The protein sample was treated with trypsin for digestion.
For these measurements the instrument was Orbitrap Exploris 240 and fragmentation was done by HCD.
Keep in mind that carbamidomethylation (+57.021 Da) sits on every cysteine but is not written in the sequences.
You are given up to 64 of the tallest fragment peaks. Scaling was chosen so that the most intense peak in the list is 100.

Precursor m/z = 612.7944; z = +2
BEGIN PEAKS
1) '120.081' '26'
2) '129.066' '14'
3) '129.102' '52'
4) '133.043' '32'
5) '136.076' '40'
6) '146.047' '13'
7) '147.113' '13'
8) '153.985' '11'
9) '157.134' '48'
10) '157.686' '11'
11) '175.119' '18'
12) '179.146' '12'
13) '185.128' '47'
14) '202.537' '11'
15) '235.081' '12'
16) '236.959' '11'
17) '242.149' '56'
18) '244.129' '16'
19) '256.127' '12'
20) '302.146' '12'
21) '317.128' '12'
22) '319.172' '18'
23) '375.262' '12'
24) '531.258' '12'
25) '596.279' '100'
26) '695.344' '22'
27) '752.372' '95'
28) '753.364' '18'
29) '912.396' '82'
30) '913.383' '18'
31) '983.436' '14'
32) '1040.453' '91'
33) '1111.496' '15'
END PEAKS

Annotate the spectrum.
596.28: y6
752.37: y8
1040.45: y11
912.40: y9
242.15: b3
157.13: a2
185.13: b2
136.08: immonium Y
133.04: immonium C(cam)
695.34: y7
175.12: y1
319.17: y3
1111.50: y12
129.07: int AG
983.44: y10
302.15: y3-NH3
317.13: int CGV

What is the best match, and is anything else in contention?
LAGACGVGGYGSR
Assignment confidence: 99%

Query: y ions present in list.
y1, y3, y6, y7, y8, y9, y10, y11 and y12.

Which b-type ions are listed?
b2 and b3.

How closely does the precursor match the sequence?
Error +2.1 ppm vs. calculated m/z 612.7931.